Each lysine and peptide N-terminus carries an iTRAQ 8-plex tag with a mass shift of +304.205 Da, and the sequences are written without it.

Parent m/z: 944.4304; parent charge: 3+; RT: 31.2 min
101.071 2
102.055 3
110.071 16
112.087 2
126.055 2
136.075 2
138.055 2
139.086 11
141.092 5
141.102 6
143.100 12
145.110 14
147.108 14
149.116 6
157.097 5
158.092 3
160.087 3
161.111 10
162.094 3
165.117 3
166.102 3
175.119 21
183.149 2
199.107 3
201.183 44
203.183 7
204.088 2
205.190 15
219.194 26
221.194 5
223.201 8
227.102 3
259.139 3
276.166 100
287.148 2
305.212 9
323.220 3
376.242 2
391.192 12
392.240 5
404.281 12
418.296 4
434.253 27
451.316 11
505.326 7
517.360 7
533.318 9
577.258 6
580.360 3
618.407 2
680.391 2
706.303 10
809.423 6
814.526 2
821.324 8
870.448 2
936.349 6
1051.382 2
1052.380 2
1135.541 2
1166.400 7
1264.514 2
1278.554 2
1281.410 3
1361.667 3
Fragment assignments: y1 at 175.119; y2 at 276.166; y3 at 391.192; y5 at 577.258; y6 at 706.303; y7 at 821.324; y8 at 936.349; y9 at 1051.382; y10 at 1166.400; y11 at 1281.410; b1 at 434.253; b2 at 533.318; b3 at 680.391; b4 at 809.423; b19++ at 1278.554; y1-NH3 at 158.092; y2-NH3 at 259.139; a2 at 505.326; PE-CO internal at 199.107; PE internal at 227.102; Imm-E at 102.055; Imm-R-NH3 at 112.087; cleaved tag at 305.212; y9 isotope at 1052.380
First choice: EVFEFRPELVDDDDDEADDTR
Certainty: firm
Also possible: nothing close
Calculated mass: 2830.2724 Da
Cleavages seen: 14 of 20
Source protein: Zinc finger CCCH domain-containing protein 15 (A0A3Q1GE34)
Position in protein: 286-306
Taxon: Acanthochromis polyacanthus
Neutral mass: 2830.269 Da

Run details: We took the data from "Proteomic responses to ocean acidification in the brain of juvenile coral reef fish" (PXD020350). Species of origin: Acanthochromis polyacanthus. Recorded for this sample: material: whole brain; time: juvenile, 5 weeks old; extract: protein, tryptic peptides, SCX fractionated; mixed channels: control and elevated CO2 (short-term, long-term, inter-generational) for sensitive and tolerant parental phenotypes. Protein digestion was performed with trypsin. Note that the instrument was Q Exactive HF.